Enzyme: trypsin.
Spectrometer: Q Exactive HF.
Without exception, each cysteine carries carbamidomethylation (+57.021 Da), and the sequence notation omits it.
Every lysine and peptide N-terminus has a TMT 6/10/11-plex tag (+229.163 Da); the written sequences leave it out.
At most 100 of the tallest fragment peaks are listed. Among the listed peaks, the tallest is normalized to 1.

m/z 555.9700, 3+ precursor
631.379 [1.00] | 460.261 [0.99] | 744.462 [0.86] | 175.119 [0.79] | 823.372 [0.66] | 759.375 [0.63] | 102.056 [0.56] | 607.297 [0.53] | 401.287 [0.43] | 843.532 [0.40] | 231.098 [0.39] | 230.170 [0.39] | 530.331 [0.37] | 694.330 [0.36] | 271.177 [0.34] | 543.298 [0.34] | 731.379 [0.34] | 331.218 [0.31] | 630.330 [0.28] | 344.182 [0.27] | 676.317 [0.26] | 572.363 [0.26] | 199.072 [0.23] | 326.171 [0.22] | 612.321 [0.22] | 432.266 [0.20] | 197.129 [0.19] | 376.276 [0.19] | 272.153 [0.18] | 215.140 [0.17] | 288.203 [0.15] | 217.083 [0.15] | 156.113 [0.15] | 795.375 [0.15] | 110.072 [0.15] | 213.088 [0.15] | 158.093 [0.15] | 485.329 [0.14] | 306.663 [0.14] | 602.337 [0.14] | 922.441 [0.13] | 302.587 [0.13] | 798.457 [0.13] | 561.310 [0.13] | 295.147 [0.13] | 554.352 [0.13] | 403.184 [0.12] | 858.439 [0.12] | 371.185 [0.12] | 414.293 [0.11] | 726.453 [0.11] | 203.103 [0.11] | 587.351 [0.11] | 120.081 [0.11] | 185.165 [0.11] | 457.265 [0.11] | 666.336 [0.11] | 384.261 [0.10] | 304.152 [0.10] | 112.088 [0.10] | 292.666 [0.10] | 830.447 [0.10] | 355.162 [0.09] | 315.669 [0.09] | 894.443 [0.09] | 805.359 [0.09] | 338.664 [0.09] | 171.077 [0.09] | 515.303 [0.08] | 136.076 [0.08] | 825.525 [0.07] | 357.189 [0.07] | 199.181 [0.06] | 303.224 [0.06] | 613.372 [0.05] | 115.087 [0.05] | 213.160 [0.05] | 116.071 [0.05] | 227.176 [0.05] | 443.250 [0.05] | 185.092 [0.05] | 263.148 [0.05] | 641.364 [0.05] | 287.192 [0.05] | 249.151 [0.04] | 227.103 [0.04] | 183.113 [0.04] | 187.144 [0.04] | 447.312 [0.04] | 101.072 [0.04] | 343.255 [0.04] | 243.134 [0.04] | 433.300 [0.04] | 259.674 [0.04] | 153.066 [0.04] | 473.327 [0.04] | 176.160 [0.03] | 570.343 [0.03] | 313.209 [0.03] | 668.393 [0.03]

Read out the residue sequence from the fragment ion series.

Neutral mass 1664.888 Da (precursor m/z 555.9700, 3+).

We read the y series from the C-terminus, starting from water plus a proton (19.018):
y1 175.119: +156.101 = R
y2 288.203: +113.084 = L/I
y3 401.287: +113.084 = L/I
y4 530.331: +129.044 = E
y5 631.379: +101.048 = T
y6 744.462: +113.083 = L/I
y7 843.532: +99.070 = V
Mass difference, last y ion to MH+: 822.36 = residues left unassigned

b series, N-terminal end first, starting from the mass of a proton (1.007):
b1 331.218: +330.211 = T with the terminal +229.16
b2 460.261: +129.043 = E
b3 607.297: +147.036 = M(+15.99)
b4 694.330: +87.033 = S
b5 823.372: +129.042 = E
b6 922.441: +99.069 = V

matched_peptide = TEM(+15.99)SEVLTEILR; calculated_mass = 1664.886 Da. Note that the steps do not separate L from I.

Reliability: confident, 99%
Fragment matches:
102.056,immonium E
112.088,immonium R-NH3
158.093,y1-NH3
175.119,y1
185.165,int VL-CO
187.144,int LT-CO
197.129,int LT-H2O
199.072,int SE-H2O
199.181,int IL-CO
203.103,int TE-CO
213.088,int TE-H2O
213.160,int VL
215.140,int LT
217.083,int SE
227.176,int IL
230.170,cleaved tag
231.098,int TE
243.134,int EI
271.177,y2-NH3
288.203,y2
303.224,a1
326.171,int LTE-H2O
331.218,b1
344.182,int LTE
384.261,y3-NH3
401.287,y3
432.266,a2
443.250,int EVLT
457.265,int LTEI
460.261,b2
530.331,y4
543.298,b3-CH4SO
607.297,b3
613.372,y5-H2O
630.330,b4-CH4SO
631.379,y5
666.336,a4
676.317,b4-H2O
694.330,b4
726.453,y6-H2O
744.462,y6
759.375,b5-CH4SO
795.375,a5
805.359,b5-H2O
823.372,b5
825.525,y7-H2O
843.532,y7
858.439,b6-CH4SO
894.443,a6
922.441,b6